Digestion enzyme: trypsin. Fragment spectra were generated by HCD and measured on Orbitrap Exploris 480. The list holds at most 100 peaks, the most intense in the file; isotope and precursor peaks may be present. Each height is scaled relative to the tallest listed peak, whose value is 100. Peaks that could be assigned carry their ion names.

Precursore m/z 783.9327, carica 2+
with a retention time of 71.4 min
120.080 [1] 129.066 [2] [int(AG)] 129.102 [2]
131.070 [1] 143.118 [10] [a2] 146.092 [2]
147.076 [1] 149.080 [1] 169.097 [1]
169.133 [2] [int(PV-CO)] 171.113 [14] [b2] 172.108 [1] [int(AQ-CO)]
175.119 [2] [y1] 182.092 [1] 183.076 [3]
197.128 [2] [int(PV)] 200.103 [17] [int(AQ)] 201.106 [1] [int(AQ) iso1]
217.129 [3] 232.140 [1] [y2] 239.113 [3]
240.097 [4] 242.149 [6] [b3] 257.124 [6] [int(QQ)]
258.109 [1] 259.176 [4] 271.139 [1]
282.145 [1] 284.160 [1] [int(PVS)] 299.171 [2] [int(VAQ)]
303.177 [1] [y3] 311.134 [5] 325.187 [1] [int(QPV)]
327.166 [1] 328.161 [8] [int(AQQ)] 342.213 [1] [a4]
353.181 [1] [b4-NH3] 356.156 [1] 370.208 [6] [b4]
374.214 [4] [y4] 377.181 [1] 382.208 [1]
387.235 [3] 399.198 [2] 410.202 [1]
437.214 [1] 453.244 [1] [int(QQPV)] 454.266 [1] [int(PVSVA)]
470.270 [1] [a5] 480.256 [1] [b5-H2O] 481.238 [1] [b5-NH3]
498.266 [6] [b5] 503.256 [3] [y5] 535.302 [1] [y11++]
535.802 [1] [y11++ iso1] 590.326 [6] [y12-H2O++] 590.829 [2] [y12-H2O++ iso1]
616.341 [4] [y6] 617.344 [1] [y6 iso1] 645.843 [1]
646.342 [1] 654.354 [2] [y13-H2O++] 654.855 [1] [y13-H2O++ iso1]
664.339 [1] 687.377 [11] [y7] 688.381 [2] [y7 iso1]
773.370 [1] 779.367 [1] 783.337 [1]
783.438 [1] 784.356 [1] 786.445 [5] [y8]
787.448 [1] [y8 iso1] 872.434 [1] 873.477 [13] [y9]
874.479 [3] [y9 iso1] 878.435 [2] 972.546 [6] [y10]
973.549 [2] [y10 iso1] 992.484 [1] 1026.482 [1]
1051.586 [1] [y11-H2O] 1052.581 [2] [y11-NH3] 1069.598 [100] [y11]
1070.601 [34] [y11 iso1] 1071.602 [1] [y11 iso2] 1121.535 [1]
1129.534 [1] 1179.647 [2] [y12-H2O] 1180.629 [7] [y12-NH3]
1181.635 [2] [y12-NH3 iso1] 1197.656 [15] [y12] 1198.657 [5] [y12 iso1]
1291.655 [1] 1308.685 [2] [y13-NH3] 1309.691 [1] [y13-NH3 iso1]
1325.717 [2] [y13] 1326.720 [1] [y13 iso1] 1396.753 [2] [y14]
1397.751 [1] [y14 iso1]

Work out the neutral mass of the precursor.
Evaluating 2 × (m/z − 1.00728) gives 1565.851 Da.

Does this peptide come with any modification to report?
No modifications to list.

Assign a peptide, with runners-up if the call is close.
1. AVAQQPVSVAIEAAGR (99%)